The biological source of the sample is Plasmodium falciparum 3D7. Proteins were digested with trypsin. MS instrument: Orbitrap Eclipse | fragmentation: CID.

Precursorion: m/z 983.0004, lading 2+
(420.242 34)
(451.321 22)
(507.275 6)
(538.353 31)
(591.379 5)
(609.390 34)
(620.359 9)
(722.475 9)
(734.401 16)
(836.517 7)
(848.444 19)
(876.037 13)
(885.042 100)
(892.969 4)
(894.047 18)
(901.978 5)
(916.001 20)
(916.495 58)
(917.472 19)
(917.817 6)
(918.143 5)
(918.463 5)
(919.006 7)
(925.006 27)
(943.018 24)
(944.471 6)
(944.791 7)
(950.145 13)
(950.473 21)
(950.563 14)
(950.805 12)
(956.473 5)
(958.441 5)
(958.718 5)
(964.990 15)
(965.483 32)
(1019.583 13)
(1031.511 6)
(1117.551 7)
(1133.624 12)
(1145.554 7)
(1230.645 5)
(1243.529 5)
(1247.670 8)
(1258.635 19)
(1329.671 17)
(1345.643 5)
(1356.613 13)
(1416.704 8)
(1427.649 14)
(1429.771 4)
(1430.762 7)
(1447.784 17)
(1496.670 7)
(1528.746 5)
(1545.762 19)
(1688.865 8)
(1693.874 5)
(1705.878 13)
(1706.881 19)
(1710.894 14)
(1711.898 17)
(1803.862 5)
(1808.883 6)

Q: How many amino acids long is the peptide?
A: 12 amino acid residues.

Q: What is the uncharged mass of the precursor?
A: Evaluating 2 × (m/z − 1.00728) gives 1963.986 Da.

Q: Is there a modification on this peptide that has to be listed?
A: Yes, modified as follows: a TMTpro tag on the N-terminus, phosphorylation on S6 and a TMTpro tag on K12.

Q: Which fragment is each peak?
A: 420.24 b1, 451.32 y1, 507.28 b2, 538.35 y2, 591.38 y3-H2O, 609.39 y3, 620.36 b3, 722.48 y4, 734.40 b4, 836.52 y5, 848.44 b5, 917.47 b6-H3PO4, 950.56 y6, 1019.58 y7-H3PO4, 1031.51 b7-H3PO4, 1117.55 y7, 1133.62 y8-H3PO4, 1145.55 b8-H3PO4, 1243.53 b8, 1247.67 y9-H3PO4, 1258.64 b9-H3PO4, 1329.67 b10-H3PO4, 1345.64 y9, 1356.61 b9, 1416.70 b11-H3PO4, 1427.65 b10, 1447.78 y11-H3PO4, 1496.67 b11-H2O, 1528.75 y11-NH3, 1545.76 y11

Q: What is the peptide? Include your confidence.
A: [+304.2071]-DSLNNS[+79.9663]NNIASK[+304.2071] (very high)

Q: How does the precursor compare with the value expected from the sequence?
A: Theoretical m/z 983.0003; mass error +0.1 ppm.

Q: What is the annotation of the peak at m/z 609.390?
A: The annotation at m/z 609.390 is y3, which stands for the last 3 residues (ASK), charge 1+.